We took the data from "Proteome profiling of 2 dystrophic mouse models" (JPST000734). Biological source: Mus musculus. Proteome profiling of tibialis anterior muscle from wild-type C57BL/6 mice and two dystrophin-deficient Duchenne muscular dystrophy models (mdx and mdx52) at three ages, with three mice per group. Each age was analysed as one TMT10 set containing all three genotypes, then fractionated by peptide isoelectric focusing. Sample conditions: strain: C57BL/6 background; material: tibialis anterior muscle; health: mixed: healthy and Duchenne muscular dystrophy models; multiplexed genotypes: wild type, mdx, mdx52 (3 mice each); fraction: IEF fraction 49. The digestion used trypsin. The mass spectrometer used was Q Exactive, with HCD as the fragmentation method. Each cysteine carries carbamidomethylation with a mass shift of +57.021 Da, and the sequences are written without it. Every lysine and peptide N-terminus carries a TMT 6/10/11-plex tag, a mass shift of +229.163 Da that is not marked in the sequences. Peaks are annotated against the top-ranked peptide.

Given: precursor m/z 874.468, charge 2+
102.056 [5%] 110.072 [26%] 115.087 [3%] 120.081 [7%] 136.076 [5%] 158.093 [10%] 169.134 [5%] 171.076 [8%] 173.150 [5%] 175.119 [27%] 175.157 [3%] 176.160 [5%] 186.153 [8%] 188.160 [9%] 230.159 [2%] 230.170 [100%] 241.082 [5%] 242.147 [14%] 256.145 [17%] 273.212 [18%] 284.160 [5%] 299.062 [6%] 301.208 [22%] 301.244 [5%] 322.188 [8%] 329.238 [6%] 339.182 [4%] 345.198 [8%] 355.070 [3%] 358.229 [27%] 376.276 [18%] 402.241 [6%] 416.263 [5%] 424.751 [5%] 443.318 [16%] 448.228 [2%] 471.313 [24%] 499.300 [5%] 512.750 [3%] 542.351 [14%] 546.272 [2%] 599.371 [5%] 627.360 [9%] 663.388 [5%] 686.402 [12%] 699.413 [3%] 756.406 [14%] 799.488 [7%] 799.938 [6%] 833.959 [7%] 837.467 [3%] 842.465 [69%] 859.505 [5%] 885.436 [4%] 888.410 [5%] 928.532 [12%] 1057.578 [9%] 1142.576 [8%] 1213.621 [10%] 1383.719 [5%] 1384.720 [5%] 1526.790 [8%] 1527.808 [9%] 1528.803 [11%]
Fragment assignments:
175.119,y1
416.263,y4
301.208,b1
358.229,b2
471.313,b3
542.351,b4
599.371,b5
686.402,b6
799.488,b7
928.532,b8
1057.578,b9
158.093,y1-NH3
499.300,y5-CH4SO
546.272,y5-NH3
627.360,y6-CH4SO
756.406,y7-CH4SO
1142.576,y11-CH4SO
1213.621,y12-CH4SO
1383.719,y14-CH4SO
273.212,a1
443.318,a3
842.465,prec-CH4SO^2
102.056,imm(E)
230.170,whole tag
1384.720,y14-CH4SO iso1
Hits:
1) AGLAGSLEEQM[+15.9949]AGLR (confidence 99%)
Mods: oxidation on M11
Formula: C70[13C]4H127N20[15N]O25S
Monoisotopic mass: 1746.9137 Da
Species: Mus musculus
Cleavage: one end was not made by the enzyme
Order taken from the database: Q10-M11, A12-L14